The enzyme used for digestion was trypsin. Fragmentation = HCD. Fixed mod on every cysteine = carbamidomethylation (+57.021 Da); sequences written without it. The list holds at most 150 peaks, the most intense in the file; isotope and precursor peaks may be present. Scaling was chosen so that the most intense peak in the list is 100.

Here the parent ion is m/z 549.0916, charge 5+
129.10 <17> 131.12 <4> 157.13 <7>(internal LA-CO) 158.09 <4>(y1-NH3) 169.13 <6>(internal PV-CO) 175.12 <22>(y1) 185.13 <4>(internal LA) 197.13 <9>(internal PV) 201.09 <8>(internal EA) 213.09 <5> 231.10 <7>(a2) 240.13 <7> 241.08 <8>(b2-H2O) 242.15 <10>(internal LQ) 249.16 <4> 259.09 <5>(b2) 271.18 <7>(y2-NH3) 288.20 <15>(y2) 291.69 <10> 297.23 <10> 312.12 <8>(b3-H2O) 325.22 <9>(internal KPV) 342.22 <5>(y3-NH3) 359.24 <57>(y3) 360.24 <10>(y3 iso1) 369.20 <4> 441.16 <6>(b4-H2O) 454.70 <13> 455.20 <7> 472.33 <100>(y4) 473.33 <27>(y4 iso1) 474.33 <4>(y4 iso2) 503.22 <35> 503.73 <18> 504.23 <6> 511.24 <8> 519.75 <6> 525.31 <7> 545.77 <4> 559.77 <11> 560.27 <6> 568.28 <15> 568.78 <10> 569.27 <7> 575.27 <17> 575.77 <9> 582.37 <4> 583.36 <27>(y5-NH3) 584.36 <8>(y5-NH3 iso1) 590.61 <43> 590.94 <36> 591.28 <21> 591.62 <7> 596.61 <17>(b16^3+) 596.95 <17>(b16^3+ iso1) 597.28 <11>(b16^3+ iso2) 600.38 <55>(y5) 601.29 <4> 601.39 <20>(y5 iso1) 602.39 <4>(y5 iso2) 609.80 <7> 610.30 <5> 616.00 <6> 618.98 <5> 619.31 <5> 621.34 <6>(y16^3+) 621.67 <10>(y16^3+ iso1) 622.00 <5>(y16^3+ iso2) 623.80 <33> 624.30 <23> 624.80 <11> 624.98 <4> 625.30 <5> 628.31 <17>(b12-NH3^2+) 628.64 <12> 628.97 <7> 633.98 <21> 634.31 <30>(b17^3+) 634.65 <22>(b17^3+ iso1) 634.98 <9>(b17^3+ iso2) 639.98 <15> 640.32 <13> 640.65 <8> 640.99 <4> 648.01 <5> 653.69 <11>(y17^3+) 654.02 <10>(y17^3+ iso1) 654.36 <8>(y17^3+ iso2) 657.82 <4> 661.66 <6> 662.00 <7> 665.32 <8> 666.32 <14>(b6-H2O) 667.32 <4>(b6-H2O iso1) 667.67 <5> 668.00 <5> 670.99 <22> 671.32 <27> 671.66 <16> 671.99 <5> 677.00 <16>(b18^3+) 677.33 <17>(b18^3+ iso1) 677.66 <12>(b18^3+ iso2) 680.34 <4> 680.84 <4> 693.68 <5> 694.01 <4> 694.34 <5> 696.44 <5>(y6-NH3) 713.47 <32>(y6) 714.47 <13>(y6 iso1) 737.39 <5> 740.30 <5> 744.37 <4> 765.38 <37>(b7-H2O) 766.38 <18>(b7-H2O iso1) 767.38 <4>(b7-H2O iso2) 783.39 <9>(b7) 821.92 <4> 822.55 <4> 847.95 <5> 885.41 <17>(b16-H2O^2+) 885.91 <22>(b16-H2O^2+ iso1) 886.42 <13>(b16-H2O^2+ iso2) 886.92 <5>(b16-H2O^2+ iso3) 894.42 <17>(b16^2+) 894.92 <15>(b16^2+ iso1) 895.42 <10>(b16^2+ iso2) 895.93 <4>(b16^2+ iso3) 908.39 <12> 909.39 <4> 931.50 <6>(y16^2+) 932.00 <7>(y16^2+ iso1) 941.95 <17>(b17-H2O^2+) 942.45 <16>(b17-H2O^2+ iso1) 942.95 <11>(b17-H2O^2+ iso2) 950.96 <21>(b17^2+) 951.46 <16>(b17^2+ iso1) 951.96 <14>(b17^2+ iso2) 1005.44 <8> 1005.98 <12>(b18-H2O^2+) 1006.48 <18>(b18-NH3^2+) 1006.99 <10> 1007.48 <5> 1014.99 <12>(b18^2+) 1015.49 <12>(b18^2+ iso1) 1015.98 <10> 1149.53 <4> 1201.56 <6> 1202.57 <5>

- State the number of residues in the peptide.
  A total of 24 residues.

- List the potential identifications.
  1. EEAEKPVPPASHRDEDLQLQLALR (very high)

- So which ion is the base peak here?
  The peak at m/z 472.33 is the ion y4, which here means the last 4 residues (LALR), charge 1+.

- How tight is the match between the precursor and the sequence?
  The m/z calculates to 549.0902, so the error is +2.6 ppm.

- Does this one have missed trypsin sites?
  1 missed: after R13.